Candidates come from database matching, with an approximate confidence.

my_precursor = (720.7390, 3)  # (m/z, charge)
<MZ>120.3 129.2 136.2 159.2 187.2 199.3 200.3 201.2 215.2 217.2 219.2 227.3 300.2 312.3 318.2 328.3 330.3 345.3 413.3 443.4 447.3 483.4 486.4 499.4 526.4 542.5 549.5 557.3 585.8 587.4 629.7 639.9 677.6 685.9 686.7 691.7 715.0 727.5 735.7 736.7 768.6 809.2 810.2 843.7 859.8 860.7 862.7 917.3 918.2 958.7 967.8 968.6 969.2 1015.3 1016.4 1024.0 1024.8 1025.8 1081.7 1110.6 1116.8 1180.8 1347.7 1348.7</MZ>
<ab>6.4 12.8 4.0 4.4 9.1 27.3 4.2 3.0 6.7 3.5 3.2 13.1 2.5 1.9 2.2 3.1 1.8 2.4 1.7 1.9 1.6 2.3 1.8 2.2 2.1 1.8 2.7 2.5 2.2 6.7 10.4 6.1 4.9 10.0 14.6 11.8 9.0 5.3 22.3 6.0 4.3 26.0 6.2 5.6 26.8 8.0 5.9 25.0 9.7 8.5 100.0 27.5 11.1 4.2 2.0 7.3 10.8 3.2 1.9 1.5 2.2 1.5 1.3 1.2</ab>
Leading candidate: LLTDTFVLSQALRDTLTPR
Confidence: high
Chemical formula: C96H162N26O30 | Intensity explained: 60% | Bonds covered: 11 of 18 | Observed mass: 2159.195 Da | Order not shown by the fragments: Q10-D14, T15-L16, T17-R19
Fragment assignments: 967.8 (y17^2+), 199.3 (a2), 859.8 (y15^2+), 809.2 (y14^2+), 917.3 (y16^2+), 735.7 (y13^2+), 227.3 (b2), 629.7 (y11^2+), 685.9 (y12^2+), 187.2 (y3^2+), 715.0 (precursor-H2O^3+), 958.7 (y17-H2O^2+), 1024.0 (y18^2+), 587.4 (y5), 120.3 (imm(F)), 1015.3 (y18-H2O^2+), 328.3 (b3), 300.2 (a3), 585.8 (y10^2+), 526.4 (b5-H2O), 443.4 (b4)

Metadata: Taxon: Mus musculus. Recorded for this sample: strain: TX1072 female embryonic stem cell line or derived clone; material: embryonic stem cell nuclear extract; extract: anti-FLAG immunoprecipitation, on-bead digest. Protease used: trypsin. These are HCD spectra acquired on Orbitrap Fusion. The fragment scans are low resolution (about ±0.5 m/z).